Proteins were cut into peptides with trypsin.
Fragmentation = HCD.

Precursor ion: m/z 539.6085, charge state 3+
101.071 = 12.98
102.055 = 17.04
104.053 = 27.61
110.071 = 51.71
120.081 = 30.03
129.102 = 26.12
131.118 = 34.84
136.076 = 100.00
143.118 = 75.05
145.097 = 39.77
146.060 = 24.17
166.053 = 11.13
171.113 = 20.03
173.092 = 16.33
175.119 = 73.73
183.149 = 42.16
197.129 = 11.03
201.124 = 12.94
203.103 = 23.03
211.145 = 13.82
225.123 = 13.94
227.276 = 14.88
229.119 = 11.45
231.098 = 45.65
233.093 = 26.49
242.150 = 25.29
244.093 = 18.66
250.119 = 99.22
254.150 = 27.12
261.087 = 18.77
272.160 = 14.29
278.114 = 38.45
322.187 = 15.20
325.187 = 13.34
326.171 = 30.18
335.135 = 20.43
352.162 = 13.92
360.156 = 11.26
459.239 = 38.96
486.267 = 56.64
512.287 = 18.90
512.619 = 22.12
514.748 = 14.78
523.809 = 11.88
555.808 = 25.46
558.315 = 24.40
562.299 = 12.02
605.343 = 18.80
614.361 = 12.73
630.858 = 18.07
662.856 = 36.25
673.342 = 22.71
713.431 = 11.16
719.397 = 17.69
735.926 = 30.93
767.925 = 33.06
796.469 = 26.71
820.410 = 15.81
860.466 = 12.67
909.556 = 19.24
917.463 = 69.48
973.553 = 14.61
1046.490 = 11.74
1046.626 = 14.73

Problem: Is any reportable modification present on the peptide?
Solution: None to report.

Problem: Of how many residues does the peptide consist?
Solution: The peptide is 13 residues long.

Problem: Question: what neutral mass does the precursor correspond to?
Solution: Result 1615.804 Da; calc: (m/z − 1.00728) × 3.

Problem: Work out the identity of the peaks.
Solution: 175.12 y1 +R, 322.19 y2 +F, 558.32 y4 +VH, 673.34 y5 +D, 820.41 y6 +F, 917.46 y7 +P, 242.15 b2 +LQ, 514.75 y8-H2O^2, 225.12 b2-NH3, 325.19 b3-H2O, 326.17 b3-NH3, 352.16 int(DVH), 360.16 int(PFD), 101.07 Q immonium, 102.06 E immonium, 110.07 H immonium, 120.08 F immonium

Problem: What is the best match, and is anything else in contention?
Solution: LQTEVEPFDVHFR
Estimated probability: 0.99

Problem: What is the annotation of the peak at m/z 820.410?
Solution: The ion y6 gives the peak at m/z 820.410; it corresponds to the last 6 residues (FDVHFR), charge 1+.

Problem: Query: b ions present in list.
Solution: b2.

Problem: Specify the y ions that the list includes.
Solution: y1, y2, y4, y5, y6 and y7.